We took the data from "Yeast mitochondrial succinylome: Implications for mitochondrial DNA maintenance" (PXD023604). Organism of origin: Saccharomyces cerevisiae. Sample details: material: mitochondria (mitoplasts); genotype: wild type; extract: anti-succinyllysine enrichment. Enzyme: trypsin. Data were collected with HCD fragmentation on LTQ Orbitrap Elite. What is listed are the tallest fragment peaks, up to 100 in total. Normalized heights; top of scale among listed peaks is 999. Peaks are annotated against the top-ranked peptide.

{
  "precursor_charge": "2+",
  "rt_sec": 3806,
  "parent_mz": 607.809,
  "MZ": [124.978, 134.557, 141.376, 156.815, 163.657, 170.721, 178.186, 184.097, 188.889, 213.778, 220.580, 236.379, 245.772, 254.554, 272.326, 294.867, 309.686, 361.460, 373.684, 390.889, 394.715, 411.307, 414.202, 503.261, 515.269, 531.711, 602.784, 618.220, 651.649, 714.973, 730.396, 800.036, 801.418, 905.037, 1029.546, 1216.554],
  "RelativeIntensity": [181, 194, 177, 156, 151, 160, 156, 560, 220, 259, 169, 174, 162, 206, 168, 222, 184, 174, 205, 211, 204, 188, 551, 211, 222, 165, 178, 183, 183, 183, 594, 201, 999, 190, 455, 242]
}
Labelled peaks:
- 503.261: y4
- 730.396: y6
- 801.418: y7
- 1029.546: y8
- 515.269: y8++
- 414.202: b3
Possible sequences:
1) NAK[Succinyl]ANLEQAR, probability 90%
Modified residues: succinylation on K3
Formula: C49H83N17O19
Monoisotopic mass: 1213.6051 Da
Bond coverage: 4 of 9
Protein's organism: Saccharomyces cerevisiae
Neutral mass: 1213.603 Da